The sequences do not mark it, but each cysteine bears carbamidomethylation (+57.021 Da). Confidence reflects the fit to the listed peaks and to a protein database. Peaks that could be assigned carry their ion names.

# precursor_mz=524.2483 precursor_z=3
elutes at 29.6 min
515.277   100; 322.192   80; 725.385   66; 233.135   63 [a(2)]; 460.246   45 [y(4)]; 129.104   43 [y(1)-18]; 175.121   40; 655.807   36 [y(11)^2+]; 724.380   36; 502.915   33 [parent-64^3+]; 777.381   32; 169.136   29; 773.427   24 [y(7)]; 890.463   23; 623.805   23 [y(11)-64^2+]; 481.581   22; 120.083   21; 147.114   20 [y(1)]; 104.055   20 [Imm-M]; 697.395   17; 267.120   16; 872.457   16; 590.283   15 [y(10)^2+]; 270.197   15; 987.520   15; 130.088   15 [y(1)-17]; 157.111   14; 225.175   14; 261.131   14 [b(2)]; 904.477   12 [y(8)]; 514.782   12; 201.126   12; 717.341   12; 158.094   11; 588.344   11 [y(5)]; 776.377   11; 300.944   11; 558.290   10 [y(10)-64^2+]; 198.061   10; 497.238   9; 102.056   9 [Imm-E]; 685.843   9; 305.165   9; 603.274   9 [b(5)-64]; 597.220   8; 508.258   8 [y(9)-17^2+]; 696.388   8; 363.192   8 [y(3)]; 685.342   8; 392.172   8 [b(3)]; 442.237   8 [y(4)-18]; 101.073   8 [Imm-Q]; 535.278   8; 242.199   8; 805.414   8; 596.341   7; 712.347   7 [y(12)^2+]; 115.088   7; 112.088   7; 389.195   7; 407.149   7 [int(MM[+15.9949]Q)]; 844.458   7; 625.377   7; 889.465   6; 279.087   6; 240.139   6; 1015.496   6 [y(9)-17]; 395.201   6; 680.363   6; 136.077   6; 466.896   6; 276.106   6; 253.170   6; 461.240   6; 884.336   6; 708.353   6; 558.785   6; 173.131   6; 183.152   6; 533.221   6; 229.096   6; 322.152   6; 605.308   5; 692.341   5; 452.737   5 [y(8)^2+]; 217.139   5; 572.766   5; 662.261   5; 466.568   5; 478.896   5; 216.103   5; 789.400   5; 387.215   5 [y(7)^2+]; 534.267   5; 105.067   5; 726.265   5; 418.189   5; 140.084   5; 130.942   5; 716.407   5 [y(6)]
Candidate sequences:
1. M[+15.9949]LMM[+15.9949]QMGQKPSEK - near certain
Formula: C63H111N17O21S4
Calculated mass: 1569.7023 Da
Error: +13.2 ppm
Matched intensity: 34%
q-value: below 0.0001
Neutral mass: 1569.723 Da
Order taken from the database: M4-Q5, S11-E12

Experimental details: The sample: material: bacterial cells; medium: meat simulation medium; time: exponential growth phase. Protein digestion was performed with trypsin. Peptides were fragmented with HCD and the spectra were recorded on Q Exactive HF-X.